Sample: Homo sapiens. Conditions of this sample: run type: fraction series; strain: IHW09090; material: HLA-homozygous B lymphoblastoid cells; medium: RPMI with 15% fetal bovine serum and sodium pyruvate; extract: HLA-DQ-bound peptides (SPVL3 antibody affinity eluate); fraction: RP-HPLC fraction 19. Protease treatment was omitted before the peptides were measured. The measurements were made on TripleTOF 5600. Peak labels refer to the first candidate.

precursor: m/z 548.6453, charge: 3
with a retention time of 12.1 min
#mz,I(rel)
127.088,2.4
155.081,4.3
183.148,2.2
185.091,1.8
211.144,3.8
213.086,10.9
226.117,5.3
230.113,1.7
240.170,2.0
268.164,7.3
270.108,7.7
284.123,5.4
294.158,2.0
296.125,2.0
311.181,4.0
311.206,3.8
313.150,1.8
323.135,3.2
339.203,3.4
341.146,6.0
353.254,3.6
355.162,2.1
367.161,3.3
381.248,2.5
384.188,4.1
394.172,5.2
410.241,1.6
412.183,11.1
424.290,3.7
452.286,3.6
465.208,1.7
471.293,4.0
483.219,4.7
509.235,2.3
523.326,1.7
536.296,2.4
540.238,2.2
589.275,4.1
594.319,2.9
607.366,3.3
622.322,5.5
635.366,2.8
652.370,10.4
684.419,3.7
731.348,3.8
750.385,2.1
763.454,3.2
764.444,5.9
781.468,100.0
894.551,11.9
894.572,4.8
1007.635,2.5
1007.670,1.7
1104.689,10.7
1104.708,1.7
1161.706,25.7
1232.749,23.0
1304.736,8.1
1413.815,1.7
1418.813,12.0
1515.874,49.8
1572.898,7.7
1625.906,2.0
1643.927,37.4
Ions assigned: 471.293 = y4, 684.419 = y6, 781.468 = y7, 894.551 = y8, 1007.635 = y9, 1104.689 = y10, 1161.706 = y11, 1232.749 = y12, 1418.813 = y14, 1515.874 = y15, 1572.898 = y16, 226.117 = b3, 341.146 = b4, 412.183 = b5, 483.219 = b6, 540.238 = b7, 750.385 = b9, 764.444 = y7-17, 323.135 = b4-18, 394.172 = b5-18, 465.208 = b6-18, 313.150 = a4, 384.188 = a5, 1643.927 = prec, 127.088 = int. GP-28, 155.081 = int. GP, 183.148 = int. PL-28, 185.091 = int. PD-28, 211.144 = int. PL, 213.086 = int. PD, 268.164 = int. GPL, 270.108 = int. GPD, 284.123 = int. PDA, 311.181 = int. PGR, 339.203 = int. AGPL, 355.162 = int. PDAA, 381.248 = int. GPLL, 509.235 = int. PDAAGP, 536.296 = int. PGRPQ, 635.366 = int. PGRPQV
Rank 1: AGPDAAGPLLPGRPQVK (99%)
Elemental formula: C73H122N22O21; Calculated monoisotopic mass: 1642.9155 Da; Precursor error: -0.9 ppm; Explained intensity: 83%; Protein match: Carboxypeptidase D (CPD, O75976); Taxon: Homo sapiens; Measured neutral mass: 1642.914 Da; Order not shown by the fragments: G12-R13, P14-K17